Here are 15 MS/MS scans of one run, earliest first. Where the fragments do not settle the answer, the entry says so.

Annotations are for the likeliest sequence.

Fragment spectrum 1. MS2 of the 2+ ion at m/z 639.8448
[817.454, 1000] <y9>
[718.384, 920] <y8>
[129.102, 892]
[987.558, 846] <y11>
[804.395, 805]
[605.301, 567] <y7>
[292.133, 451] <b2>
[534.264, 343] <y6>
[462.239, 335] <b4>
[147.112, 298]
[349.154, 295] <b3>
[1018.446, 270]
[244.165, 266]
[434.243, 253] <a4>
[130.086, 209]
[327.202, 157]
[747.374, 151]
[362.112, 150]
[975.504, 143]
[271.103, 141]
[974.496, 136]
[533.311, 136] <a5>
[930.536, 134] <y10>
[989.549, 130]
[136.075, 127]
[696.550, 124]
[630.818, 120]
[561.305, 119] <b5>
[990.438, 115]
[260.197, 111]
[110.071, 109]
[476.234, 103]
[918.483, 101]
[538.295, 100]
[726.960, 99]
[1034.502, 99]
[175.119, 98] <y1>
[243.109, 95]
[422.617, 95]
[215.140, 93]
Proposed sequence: M(+31.99)KGIVLAGGSGTR
Match confidence: 65%
Close rivals: something else - 35%

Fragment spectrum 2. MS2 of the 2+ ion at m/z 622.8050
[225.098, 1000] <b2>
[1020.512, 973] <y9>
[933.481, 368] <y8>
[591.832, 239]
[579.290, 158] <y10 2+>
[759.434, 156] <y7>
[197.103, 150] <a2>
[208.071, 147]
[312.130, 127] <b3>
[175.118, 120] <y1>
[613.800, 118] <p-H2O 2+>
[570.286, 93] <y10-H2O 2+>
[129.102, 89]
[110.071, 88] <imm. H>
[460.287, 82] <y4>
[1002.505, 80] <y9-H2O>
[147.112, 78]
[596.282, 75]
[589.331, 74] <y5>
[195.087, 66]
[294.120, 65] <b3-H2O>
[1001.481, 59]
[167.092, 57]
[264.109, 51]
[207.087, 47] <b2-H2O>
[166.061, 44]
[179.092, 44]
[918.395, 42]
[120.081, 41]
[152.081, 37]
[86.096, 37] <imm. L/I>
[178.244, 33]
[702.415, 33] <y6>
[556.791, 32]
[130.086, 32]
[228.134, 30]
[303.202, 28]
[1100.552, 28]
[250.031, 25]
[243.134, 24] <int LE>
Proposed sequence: SHSC(+71.04)GLEATLR
Match confidence: 90%
Close rivals: nothing close
Intensity explained: 75%
Cleavages seen: 8 of 10
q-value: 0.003
Order not fixed by the main ion series: A8-L10

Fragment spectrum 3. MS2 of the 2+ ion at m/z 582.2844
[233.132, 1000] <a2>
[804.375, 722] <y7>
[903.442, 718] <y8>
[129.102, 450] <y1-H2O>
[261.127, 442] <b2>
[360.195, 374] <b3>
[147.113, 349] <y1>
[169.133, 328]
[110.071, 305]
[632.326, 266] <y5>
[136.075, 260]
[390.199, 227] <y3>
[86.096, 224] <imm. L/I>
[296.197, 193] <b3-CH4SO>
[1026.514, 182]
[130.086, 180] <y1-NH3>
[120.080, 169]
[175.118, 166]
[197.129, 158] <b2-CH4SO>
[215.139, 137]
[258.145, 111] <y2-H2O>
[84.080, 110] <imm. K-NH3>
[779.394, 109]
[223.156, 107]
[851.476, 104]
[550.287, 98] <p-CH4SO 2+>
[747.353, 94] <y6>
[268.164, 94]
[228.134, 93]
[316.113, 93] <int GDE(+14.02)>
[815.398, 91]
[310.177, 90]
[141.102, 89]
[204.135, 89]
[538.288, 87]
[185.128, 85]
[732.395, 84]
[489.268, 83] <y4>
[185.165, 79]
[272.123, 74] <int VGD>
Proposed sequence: M(+15.99)LVGDE(+14.02)VNEK
Match confidence: 90%
Close rivals: nothing close
Intensity explained: 68%
Cleavages seen: 7 of 9
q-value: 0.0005
Order not fixed by the main ion series: M1-L2, N8-E9

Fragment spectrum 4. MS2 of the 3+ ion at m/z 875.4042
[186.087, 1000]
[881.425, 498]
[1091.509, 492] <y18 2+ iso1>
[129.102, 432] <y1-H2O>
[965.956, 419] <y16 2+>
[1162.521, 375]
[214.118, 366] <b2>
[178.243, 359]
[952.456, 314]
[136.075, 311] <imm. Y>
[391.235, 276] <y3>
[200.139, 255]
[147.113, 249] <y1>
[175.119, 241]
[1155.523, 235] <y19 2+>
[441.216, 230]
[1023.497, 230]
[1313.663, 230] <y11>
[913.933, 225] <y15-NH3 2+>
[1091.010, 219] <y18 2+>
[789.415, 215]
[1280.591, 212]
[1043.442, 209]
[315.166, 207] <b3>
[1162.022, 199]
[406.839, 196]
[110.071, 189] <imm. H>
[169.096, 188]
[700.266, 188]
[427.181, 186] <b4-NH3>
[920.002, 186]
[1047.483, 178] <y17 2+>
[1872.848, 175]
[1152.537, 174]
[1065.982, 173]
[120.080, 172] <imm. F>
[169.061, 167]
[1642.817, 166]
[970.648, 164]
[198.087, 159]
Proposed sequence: VNTESYSW(+15.99)AQEHDASLRDQPFK
Match confidence: 35%
Close rivals: something else - 65%

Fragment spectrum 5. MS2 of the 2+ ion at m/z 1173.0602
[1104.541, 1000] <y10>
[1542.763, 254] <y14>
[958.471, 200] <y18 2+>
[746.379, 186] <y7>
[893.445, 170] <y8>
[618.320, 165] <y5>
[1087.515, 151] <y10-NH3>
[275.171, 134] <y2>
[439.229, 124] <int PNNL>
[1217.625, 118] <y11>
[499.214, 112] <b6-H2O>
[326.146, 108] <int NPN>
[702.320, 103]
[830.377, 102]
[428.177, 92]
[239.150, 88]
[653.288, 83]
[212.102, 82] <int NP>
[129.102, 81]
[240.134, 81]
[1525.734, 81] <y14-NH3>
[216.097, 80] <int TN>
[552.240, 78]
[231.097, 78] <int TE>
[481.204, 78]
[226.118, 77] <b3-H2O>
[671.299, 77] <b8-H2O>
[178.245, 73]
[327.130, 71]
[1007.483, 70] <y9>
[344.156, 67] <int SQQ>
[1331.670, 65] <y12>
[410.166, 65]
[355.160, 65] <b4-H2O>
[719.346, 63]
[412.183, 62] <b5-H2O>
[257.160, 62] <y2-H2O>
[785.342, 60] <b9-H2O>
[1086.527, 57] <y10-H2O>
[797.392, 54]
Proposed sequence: AATEGSATNPNNLPNFGASQQKQ
Match confidence: 90%
Close rivals: nothing close
Intensity explained: 77%
Cleavages seen: 10 of 22
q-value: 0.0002
Order not fixed by the main ion series: A1-G5, S6-N9, P10-N11, G17-A18, S19-Q21, K22-Q23

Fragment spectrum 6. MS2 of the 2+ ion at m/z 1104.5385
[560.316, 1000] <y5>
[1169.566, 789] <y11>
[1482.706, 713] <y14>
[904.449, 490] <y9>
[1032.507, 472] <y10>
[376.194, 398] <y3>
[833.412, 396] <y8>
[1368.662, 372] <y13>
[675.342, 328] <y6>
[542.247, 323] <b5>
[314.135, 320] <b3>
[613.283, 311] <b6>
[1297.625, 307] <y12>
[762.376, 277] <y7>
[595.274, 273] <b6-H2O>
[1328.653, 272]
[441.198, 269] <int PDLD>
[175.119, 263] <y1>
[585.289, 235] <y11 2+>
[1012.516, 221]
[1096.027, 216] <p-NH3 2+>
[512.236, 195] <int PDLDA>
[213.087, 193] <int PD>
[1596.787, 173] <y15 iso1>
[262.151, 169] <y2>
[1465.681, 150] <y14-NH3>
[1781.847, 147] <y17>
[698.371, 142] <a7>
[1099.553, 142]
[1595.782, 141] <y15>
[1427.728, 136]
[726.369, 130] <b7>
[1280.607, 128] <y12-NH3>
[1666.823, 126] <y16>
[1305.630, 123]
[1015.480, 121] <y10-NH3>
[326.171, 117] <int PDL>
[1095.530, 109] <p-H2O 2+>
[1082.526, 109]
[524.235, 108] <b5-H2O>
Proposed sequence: TPDLDAINAQHQAASDALNSR
Match confidence: 75%
Close rivals: something else - 25%

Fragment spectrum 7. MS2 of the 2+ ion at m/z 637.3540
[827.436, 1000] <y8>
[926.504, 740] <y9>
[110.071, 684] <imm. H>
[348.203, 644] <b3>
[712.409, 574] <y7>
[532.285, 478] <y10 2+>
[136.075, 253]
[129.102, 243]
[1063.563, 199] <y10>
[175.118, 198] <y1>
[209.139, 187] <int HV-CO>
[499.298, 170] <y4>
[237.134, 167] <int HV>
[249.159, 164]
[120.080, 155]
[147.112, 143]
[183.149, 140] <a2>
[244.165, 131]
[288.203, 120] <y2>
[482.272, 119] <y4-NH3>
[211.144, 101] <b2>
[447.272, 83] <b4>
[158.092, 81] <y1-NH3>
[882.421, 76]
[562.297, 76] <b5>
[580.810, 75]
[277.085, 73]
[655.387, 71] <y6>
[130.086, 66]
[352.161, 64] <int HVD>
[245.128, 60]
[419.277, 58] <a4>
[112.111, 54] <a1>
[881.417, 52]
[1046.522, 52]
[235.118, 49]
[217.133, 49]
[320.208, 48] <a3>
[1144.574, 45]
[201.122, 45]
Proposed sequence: (+26.02)-LAHVDGGVPNIR
Match confidence: 80%
Close rivals: something else - 20%

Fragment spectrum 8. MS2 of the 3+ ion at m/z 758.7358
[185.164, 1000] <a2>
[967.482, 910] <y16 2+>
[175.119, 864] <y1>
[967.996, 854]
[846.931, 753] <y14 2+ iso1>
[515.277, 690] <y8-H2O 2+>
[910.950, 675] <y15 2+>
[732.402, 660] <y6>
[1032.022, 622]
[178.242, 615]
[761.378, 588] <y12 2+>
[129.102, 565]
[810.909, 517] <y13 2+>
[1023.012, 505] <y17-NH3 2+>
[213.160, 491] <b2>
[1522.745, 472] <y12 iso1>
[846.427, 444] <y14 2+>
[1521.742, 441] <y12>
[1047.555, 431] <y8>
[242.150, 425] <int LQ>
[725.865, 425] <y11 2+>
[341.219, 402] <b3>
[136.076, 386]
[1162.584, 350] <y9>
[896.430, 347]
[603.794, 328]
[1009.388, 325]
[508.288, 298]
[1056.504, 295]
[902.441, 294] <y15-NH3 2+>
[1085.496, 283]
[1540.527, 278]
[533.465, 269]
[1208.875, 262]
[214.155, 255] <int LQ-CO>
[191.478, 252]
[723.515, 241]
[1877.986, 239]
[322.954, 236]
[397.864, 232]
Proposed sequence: VLQLEAVAC(+57.02)KDW(+15.99)LTNKVDR
Match confidence: 75%
Close rivals: something else - 25%

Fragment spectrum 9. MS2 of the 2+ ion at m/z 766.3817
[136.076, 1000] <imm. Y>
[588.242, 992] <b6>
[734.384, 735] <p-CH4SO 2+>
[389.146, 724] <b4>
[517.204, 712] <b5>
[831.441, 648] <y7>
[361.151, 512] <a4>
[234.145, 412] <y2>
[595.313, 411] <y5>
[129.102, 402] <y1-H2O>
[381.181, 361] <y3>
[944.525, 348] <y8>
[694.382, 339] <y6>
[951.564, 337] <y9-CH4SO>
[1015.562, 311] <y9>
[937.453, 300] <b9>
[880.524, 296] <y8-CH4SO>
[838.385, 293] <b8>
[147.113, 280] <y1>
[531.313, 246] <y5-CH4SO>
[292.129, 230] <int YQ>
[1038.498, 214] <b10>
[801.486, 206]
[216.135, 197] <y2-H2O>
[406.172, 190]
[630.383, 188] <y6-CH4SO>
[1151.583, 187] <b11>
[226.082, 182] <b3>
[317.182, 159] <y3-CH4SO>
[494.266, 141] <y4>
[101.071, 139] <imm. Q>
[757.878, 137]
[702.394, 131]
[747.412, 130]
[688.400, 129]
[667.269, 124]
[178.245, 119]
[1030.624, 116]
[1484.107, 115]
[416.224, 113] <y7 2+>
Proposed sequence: AN(-17.03)GYQALHVTLM(+15.99)SK
Match confidence: 65%
Close rivals: ANGYQ(-17.03)ALHVTLM(+15.99)SK - 5%; something else - 30%
Too few site-determining ions to place the modification firmly.

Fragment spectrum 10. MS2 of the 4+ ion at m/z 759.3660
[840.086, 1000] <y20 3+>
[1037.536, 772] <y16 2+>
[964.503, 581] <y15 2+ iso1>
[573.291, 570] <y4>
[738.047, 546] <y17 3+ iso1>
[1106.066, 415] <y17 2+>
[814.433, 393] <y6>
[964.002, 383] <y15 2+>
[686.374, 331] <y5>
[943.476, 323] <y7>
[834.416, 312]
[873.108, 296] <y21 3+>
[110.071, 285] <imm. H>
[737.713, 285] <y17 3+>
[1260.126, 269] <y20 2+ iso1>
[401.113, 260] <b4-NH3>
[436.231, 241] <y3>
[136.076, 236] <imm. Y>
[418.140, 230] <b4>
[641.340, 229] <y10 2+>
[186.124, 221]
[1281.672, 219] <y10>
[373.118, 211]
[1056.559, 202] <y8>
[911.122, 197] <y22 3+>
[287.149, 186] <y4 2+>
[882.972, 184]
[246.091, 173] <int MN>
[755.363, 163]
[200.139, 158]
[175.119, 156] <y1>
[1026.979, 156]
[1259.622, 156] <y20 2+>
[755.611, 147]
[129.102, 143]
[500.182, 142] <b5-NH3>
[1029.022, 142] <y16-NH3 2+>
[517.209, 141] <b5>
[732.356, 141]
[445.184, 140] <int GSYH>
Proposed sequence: N(+0.98)GMNVGSYHFYRPQTPQLEQLHNFR
Match confidence: 90%
Close rivals: NGMN(+0.98)VGSYHFYRPQTPQLEQLHNFR - 5%
Too few site-determining ions to place the modification firmly.
Intensity explained: 84%
Cleavages seen: 14 of 24
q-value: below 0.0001
Order not fixed by the main ion series: N1-M3, G6-Y8, Y11-T15, P16-Q17, N23-F24

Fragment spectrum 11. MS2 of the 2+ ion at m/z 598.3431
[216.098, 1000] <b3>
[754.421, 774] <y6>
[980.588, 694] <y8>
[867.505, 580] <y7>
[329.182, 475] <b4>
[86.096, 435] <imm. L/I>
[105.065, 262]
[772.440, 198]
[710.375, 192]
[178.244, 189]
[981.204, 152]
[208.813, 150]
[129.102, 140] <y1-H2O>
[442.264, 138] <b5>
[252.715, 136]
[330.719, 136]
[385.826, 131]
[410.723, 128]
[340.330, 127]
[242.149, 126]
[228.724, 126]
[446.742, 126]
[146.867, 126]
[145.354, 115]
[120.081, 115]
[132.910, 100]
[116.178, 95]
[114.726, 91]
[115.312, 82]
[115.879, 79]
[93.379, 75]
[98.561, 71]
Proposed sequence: GASILR(+0.98)VHDVK
Match confidence: 30%
Close rivals: something else - 70%

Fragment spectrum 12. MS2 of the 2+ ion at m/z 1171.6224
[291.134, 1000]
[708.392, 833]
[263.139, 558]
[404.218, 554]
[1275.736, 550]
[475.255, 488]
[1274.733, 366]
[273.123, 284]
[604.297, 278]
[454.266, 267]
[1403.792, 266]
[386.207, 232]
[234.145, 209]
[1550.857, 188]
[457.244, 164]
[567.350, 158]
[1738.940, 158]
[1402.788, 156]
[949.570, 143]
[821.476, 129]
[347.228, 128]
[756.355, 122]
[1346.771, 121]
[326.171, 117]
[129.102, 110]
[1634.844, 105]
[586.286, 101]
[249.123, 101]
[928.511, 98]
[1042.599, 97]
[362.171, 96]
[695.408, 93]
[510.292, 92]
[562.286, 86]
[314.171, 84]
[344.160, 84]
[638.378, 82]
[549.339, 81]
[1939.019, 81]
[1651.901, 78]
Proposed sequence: unassigned

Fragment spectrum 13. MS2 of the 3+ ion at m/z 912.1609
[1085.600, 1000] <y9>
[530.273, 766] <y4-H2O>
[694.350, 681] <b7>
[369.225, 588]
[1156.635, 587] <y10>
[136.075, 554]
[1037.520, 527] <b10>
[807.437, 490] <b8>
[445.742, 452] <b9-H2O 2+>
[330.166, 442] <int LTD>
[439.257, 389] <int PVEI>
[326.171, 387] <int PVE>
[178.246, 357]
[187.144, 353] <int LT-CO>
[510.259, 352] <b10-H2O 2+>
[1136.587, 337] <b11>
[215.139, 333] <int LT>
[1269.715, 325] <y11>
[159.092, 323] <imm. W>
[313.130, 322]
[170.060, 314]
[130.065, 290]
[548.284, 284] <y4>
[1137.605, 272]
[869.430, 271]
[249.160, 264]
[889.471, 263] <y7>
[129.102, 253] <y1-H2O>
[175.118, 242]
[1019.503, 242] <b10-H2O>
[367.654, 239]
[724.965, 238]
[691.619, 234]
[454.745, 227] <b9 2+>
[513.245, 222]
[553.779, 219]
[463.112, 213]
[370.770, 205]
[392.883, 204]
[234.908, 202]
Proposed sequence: GHLTDVAITEVLSEIAPVEIVW(+15.99)QAK
Match confidence: 40%
Close rivals: something else - 60%

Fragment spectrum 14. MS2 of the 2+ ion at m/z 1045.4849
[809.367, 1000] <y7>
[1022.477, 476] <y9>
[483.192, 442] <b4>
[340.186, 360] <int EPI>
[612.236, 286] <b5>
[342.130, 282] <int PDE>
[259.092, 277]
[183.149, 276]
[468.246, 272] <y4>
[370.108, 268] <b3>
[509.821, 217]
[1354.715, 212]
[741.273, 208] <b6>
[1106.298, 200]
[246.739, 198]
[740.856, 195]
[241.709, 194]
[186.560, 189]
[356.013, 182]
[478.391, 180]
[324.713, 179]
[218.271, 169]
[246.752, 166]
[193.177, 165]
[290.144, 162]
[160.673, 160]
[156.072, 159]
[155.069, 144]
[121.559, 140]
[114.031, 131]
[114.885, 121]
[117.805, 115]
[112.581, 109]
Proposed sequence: C(+39.99)EPIEELTINVPDEFSSK
Match confidence: 40%
Close rivals: something else - 60%

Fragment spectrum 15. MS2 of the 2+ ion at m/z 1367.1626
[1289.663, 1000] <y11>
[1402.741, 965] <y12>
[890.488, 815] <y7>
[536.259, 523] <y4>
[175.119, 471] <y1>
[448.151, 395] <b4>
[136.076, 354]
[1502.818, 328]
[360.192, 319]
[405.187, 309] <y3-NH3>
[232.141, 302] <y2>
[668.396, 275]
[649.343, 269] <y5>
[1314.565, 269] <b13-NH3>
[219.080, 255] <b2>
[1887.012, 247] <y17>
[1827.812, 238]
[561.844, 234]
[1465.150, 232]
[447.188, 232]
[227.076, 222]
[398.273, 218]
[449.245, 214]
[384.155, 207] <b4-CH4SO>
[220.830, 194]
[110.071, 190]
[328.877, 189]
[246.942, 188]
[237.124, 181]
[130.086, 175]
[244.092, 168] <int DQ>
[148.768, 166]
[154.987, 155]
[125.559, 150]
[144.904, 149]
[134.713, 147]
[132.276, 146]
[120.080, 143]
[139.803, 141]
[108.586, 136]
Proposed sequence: M(+15.99)ANDLNDGGTNLVLGNLDQLINW(+3.99)GR
Match confidence: 40%
Close rivals: something else - 60%

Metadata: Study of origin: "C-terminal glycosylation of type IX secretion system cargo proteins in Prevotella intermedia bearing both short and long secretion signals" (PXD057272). Organism: Prevotella intermedia ATCC 25611 = DSM 20706. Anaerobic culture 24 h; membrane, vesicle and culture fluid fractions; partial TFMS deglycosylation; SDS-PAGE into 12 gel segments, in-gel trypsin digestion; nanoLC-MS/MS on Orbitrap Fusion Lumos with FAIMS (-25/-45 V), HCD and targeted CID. The proteins were cleaved with trypsin. The instrument in this experiment was Orbitrap Fusion Lumos.